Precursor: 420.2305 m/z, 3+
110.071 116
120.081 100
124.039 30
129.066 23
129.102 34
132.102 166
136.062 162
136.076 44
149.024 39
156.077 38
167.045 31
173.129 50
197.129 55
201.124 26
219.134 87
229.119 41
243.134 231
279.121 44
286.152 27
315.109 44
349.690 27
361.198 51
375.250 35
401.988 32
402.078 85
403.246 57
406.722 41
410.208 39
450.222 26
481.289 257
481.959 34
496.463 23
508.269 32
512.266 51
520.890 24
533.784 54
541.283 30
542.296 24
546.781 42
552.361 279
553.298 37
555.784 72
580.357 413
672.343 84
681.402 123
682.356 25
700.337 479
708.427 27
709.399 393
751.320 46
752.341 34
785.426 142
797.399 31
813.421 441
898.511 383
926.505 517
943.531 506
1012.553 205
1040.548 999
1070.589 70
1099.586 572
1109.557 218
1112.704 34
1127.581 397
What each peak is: y1 (132.102) | y2-H2O (201.124) | y2 (219.134) | b2 (286.152) | b8-NH3^2 (512.266) | b9-NH3^2 (555.784) | a5 (672.343) | b5 (700.337) | a6 (785.426) | b6 (813.421) | a7 (898.511) | b7 (926.505) | a8 (1012.553) | b8 (1040.548) | a9 (1099.586) | b9 (1127.581)
Hits:
#1 REREEIINSL (prob. 0.99)
Modifications: none
Theoretical neutral mass: 1257.6677 Da
Mass error: +1.6 ppm
Matched intensity: 52%
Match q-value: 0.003
Protein: Cap-specific mRNA (nucleoside-2'-O-)-methyltransferase 2 (CMTR2, Q8IYT2)
Position in protein: 757-766
Organism: Homo sapiens
Residues the ladder does not order: R1-E2, R3-E5

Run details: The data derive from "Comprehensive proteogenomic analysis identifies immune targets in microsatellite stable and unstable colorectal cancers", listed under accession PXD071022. Derived from Homo sapiens. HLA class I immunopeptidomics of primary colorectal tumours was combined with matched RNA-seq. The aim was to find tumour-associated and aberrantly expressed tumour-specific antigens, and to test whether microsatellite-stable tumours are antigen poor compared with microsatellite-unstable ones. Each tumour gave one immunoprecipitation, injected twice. The sample: material: primary tumor tissue (large intestine); clinical group: colorectal adenocarcinoma; extract: HLA class I peptides (W6/32 immunoprecipitation). No digest: the peptides were measured without adding a protease. The experiment used Orbitrap Ascend as its mass spectrometer.